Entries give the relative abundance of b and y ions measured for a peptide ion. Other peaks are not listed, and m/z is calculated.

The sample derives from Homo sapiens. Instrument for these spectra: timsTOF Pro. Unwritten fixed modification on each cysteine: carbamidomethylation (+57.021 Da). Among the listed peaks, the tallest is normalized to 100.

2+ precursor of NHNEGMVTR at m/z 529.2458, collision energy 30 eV
mz=276.167 int=100 annotation=y2
mz=495.195 int=64 annotation=b4
mz=563.297 int=56 annotation=y5
mz=692.340 int=60 annotation=y6
mz=782.325 int=71 annotation=b7
mz=806.383 int=57 annotation=y7

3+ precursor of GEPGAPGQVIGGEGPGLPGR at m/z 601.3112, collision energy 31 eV
mz=298.679 int=50 annotation=y6²⁺
mz=499.299 int=57 annotation=y5
mz=509.235 int=72 annotation=b6
mz=596.352 int=100 annotation=y6
mz=653.373 int=45 annotation=y7
mz=782.416 int=67 annotation=y8
mz=793.384 int=26 annotation=b9
mz=906.468 int=9 annotation=b10
mz=963.489 int=17 annotation=b11

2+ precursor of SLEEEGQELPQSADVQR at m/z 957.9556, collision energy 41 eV
mz=330.166 int=70 annotation=b3
mz=517.273 int=95 annotation=y4
mz=588.251 int=34 annotation=b5
mz=588.310 int=100 annotation=y5
mz=773.331 int=26 annotation=b7
mz=900.453 int=84 annotation=y8
mz=902.374 int=40 annotation=b8
mz=1013.537 int=95 annotation=y9
mz=1015.458 int=72 annotation=b9
mz=1142.580 int=48 annotation=y10
mz=1270.639 int=34 annotation=y11
mz=1456.703 int=51 annotation=y13

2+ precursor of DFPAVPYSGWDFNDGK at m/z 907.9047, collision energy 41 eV
mz=263.103 int=47 annotation=b2
mz=360.155 int=80 annotation=b3
mz=431.193 int=100 annotation=b4
mz=433.204 int=71 annotation=y4
mz=530.261 int=34 annotation=b5
mz=627.314 int=15 annotation=b6
mz=695.299 int=39 annotation=y6
mz=877.409 int=22 annotation=b8
mz=1025.432 int=41 annotation=y9
mz=1188.496 int=36 annotation=y10
mz=1285.548 int=89 annotation=y11
mz=1455.654 int=22 annotation=y13

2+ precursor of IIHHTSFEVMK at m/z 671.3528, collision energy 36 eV
mz=278.153 int=60 annotation=y2
mz=364.234 int=39 annotation=b3
mz=377.222 int=74 annotation=y3
mz=501.293 int=28 annotation=b4
mz=602.341 int=29 annotation=b5
mz=653.333 int=41 annotation=y5
mz=740.365 int=25 annotation=y6
mz=841.412 int=43 annotation=y7
mz=965.484 int=53 annotation=b8
mz=978.471 int=100 annotation=y8
mz=1064.552 int=48 annotation=b9
mz=1115.530 int=42 annotation=y9
mz=1228.614 int=46 annotation=y10

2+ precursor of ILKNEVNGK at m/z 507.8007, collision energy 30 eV
mz=227.175 int=39 annotation=b2
mz=417.246 int=32 annotation=y4
mz=546.288 int=25 annotation=y5
mz=660.331 int=36 annotation=y6
mz=788.426 int=100 annotation=y7
mz=901.510 int=31 annotation=y8

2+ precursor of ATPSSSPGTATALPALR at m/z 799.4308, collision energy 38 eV
mz=357.177 int=79 annotation=b4
mz=444.209 int=58 annotation=b5
mz=456.293 int=38 annotation=y4
mz=531.241 int=100 annotation=b6
mz=569.377 int=62 annotation=y5
mz=640.414 int=62 annotation=y6
mz=685.315 int=50 annotation=b8
mz=741.462 int=76 annotation=y7
mz=786.363 int=62 annotation=b9
mz=812.499 int=41 annotation=y8
mz=913.547 int=81 annotation=y9
mz=970.568 int=77 annotation=y10
mz=1067.621 int=80 annotation=y11
mz=1154.653 int=73 annotation=y12
mz=1423.743 int=87 annotation=b16
mz=1425.770 int=47 annotation=y15

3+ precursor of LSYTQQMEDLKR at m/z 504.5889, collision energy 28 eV
mz=303.214 int=84 annotation=y2
mz=416.298 int=47 annotation=y3
mz=531.325 int=45 annotation=y4
mz=574.790 int=94 annotation=y9²⁺
mz=593.293 int=56 annotation=b5
mz=656.322 int=47 annotation=y10²⁺
mz=660.367 int=46 annotation=y5
mz=699.838 int=81 annotation=y11²⁺
mz=721.352 int=46 annotation=b6
mz=791.408 int=63 annotation=y6
mz=852.392 int=26 annotation=b7
mz=919.467 int=100 annotation=y7
mz=1047.525 int=20 annotation=y8
mz=1148.573 int=23 annotation=y9

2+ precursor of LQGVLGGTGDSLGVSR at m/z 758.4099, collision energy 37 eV
mz=262.151 int=74 annotation=y2
mz=418.241 int=100 annotation=y4
mz=511.324 int=64 annotation=b5
mz=618.357 int=48 annotation=y6
mz=726.414 int=76 annotation=b8
mz=891.453 int=66 annotation=y9
mz=948.474 int=49 annotation=y10
mz=1005.496 int=96 annotation=y11
mz=1098.579 int=41 annotation=b12
mz=1118.580 int=53 annotation=y12
mz=1274.670 int=18 annotation=y14